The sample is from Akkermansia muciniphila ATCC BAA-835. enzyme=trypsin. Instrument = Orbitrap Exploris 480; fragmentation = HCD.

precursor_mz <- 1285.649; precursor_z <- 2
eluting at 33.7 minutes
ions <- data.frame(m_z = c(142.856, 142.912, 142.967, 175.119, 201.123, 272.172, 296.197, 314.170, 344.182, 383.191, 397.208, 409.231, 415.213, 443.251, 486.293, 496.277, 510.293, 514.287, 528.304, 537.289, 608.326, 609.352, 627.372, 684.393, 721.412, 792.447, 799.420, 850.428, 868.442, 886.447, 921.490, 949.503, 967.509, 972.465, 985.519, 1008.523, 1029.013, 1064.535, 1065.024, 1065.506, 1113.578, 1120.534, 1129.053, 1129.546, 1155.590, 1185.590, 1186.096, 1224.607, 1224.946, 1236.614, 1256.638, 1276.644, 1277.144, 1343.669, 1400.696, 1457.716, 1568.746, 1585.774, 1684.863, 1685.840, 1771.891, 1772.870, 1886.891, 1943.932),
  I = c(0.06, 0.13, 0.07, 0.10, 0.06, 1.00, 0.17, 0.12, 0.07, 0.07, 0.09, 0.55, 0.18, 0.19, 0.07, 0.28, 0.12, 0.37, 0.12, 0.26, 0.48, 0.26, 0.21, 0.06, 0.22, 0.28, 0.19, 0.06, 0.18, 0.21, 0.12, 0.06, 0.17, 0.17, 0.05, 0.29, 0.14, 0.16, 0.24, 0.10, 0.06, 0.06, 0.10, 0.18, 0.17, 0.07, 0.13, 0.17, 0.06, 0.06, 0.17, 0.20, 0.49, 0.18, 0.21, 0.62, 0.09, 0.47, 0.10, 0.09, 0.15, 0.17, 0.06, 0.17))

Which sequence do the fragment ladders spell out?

For the precursor at m/z 1285.649 in charge state 2+, the neutral mass is 2569.283 Da.

y ladder, read from the C-terminal end, beginning with water plus a proton (19.018):
y1 175.119: +156.101 = R
y2 272.172: +97.053 = P
y3 409.231: +137.059 = H
y4 537.289: +128.058 = Q
y5 608.326: +71.037 = A
y6 721.412: +113.086 = L/I
y7 792.447: +71.035 = A
y8 921.490: +129.043 = E
y9 1008.523: +87.033 = S
y10 1155.590: +147.067 = F
y11 1256.638: +101.048 = T
y12 1343.669: +87.031 = S
y13 1400.696: +57.027 = G
y14 1457.716: +57.020 = G
y15 1585.774: +128.058 = Q
y(n) 1886.891: +301.117 = a mass that would fit D + W
What remains between the final y ion and the whole peptide (MH+)? 683.40 = a gap of unknown composition

b ions, from the N-terminus, starting at a proton (1.007):
b2 201.123: +200.116 = a mass that would fit L/I + S, or T + V
b4 443.251: +242.128 = a mass that would fit E + L/I, or K + N
b5 514.287: +71.036 = A
b6 627.372: +113.085 = L/I
b7 684.393: +57.021 = G
b8 799.420: +115.027 = D
b9 886.447: +87.027 = S
b10 985.519: +99.072 = V
b11 1113.578: +128.059 = Q

Partial sequence: <gap 200.116><gap 242.128>ALGDSVQGGSTFSEALAQHPR. I and L are not distinguished.

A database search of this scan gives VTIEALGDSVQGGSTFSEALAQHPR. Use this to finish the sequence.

200.116 Da is VT, whose residues add up to 200.116.
242.128 Da is IE, whose residues add up to 242.127.
Peptide mass: 2569.277 Da (calculated).

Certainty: near certain
Ion assignments: y1 (175.119), b2 (201.123), y2 (272.172), b3-H2O (296.197), int(IEA) (314.170), int(TIE) (344.182), y3 (409.231), b4 (443.251), a5 (486.293), b5-H2O (496.277), b5 (514.287), y4 (537.289), y5 (608.326), b6 (627.372), b7 (684.393), y6 (721.412), y7 (792.447), b8 (799.420), b9-H2O (868.442), b9 (886.447), y8 (921.490), b10-H2O (967.509), y19++ (972.465), b10 (985.519), y9 (1008.523), y20++ (1029.013), y21++ (1064.535), b11 (1113.578), y22-NH3++ (1120.534), y22++ (1129.053), y22++ M+1 (1129.546), y10 (1155.590), y23++ (1185.590), y23++ M+1 (1186.096), y11 (1256.638), parent-H2O++ (1276.644), parent-NH3++ (1277.144), y12 (1343.669), y13 (1400.696), y14 (1457.716), y15-NH3 (1568.746), y15 (1585.774), y18 (1886.891), y19 (1943.932)